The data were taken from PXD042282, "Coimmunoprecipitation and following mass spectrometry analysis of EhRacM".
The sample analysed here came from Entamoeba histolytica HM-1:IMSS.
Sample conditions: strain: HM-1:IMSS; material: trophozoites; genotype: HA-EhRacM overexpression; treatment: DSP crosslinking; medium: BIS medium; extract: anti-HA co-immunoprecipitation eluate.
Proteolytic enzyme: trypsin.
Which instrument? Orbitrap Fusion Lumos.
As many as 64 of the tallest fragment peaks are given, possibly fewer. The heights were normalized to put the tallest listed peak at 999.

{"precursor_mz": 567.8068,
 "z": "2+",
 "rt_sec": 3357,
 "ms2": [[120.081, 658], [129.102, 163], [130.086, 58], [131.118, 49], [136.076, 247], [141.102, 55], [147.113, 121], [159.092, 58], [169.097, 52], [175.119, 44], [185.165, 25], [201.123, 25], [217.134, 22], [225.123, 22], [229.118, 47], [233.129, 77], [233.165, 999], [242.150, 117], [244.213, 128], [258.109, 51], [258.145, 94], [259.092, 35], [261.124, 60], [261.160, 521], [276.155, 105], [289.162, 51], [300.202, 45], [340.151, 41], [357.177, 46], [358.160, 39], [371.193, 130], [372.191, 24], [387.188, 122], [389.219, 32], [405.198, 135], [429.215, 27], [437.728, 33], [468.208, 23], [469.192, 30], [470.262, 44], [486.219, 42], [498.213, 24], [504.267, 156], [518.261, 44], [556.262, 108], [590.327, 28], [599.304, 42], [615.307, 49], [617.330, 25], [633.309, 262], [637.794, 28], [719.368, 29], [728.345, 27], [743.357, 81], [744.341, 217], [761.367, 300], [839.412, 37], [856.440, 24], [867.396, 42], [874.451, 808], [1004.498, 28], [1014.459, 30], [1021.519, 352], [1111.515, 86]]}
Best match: IFLQEVEEK (high, 99%)
PTMs: none
Calculated mass: 1133.5968 Da
Precursor error: +1.9 ppm
Intensity explained: 79%
Bond coverage: 8 of 8
Protein's organism: Entamoeba histolytica
Peak annotations:
233.165 a2
874.451 y7
120.081 imm(F)
261.160 b2
1021.519 y8
761.367 y6
633.309 y5
744.341 y6-NH3
129.102 y1-H2O
504.267 y4
405.198 y3
371.193 int. LQE
387.188 y3-H2O
147.113 y1
242.150 int. LQ
276.155 y2
258.145 y2-H2O
743.357 y6-H2O
130.086 y1-NH3
258.109 int. QE
229.118 int. EV
357.177 int. QEV
518.261 int. FLQE
470.262 int. LQEV
486.219 int. QEVE
340.151 int. EVE-H2O
358.160 int. EVE
259.092 int. EE
437.728 y7++
389.219 int. FLQ
1004.498 y8-NH3
429.215 y7-NH3++
201.123 int. EV-CO
856.440 y7-H2O